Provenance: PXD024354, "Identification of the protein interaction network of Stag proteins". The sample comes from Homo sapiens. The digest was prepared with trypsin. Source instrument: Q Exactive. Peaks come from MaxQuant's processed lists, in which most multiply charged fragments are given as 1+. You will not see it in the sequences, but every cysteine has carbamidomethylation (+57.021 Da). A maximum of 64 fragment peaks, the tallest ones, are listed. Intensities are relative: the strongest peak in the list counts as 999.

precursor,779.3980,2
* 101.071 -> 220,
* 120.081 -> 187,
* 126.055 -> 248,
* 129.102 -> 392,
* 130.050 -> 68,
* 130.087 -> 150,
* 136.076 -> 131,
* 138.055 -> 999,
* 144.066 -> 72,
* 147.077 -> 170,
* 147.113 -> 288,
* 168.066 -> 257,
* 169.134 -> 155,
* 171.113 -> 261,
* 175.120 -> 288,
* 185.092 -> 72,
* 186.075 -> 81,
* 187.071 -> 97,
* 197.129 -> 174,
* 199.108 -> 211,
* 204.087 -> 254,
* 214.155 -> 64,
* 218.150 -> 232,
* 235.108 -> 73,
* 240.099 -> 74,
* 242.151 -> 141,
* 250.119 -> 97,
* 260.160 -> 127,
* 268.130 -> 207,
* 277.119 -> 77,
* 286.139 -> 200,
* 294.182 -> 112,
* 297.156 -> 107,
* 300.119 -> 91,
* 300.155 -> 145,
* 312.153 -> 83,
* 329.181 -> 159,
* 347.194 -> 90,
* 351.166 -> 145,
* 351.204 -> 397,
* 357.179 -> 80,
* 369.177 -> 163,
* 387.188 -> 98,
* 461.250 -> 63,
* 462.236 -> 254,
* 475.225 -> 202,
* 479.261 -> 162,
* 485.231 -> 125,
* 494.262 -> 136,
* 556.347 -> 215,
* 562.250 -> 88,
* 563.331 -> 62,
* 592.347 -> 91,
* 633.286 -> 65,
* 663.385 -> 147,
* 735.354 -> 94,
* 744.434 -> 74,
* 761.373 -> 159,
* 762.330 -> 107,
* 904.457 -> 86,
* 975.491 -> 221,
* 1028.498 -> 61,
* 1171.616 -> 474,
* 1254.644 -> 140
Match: TPSTPVACSTPAQLK
Estimated probability: 99%
Elemental formula: C66H112N18O23S; Share of listed intensity explained: 33%; Bond coverage: 7 of 14; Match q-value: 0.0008; Protein's organism: Homo sapiens; Order not fixed by the main ion series: T1-P2, P5-V6, C8-T10, P11-L14
Labelled peaks: 101.071 immonium Q, 129.102 y1-H2O, 130.087 y1-NH3, 147.113 y1, 171.113 a2, 199.108 b2, 268.130 b3-H2O, 286.139 b3, 297.156 int. PAQ, 357.179 int. STPA, 369.177 b4-H2O, 387.188 b4, 556.347 y5, 904.457 y8, 975.491 y9, 1171.616 y11, 1254.644 y12-H2O